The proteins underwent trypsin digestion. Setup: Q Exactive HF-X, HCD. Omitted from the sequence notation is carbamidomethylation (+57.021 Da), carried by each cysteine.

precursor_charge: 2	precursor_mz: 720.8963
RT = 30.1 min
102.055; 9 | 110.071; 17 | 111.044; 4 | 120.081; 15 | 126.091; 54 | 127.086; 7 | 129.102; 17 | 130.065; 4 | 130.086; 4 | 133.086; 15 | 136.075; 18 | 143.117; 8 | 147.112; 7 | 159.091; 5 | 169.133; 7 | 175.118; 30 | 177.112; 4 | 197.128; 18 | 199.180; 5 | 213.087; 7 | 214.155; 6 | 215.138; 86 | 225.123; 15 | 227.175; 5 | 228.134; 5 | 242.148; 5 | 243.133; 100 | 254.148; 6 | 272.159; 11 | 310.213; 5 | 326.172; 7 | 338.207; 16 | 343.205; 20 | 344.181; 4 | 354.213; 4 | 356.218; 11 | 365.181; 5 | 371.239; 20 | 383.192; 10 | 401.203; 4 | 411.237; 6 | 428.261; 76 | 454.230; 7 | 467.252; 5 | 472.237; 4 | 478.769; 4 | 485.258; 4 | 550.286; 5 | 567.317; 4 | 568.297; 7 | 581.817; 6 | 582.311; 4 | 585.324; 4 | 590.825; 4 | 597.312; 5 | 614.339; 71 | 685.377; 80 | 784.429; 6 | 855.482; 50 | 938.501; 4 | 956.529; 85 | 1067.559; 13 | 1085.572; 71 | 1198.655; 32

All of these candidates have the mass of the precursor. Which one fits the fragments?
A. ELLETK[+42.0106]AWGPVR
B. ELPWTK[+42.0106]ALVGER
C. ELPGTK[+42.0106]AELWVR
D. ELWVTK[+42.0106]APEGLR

Candidate A. The matched b and y ions number 13 for A, 3 for B, 3 for C and 3 for D.

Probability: 0.99
Assigned peaks: a1 = 102.055; imm K(ac)-NH3 = 126.091; imm K(ac) = 143.117; imm W = 159.091; int. PV-CO = 169.133; y1 = 175.118; int. PV = 197.128; int. LL-CO = 199.180; int. K[+42.0106]A-CO = 214.155; a2 = 215.138; b2-H2O = 225.123; int. LL = 227.175; int. K[+42.0106]A = 242.148; b2 = 243.133; int. GPV = 254.148; int. TK[+42.0106] = 272.159; int. LET-H2O = 326.172; b3-H2O = 338.207; int. LET = 344.181; y3-NH3 = 354.213; b3 = 356.218; y3 = 371.239; int. ETK[+42.0106]-H2O = 383.192; int. ETK[+42.0106] = 401.203; y4-NH3 = 411.237; y4 = 428.261; b4-H2O = 467.252; int. ETK[+42.0106]A = 472.237; y8^2+ = 478.769; b4 = 485.258; b5-H2O = 568.297; y10-H2O^2+ = 590.825; y5-NH3 = 597.312; y5 = 614.339; y6 = 685.377; y7 = 855.482; y8 = 956.529; y9-H2O = 1067.559; y9 = 1085.572; y10 = 1198.655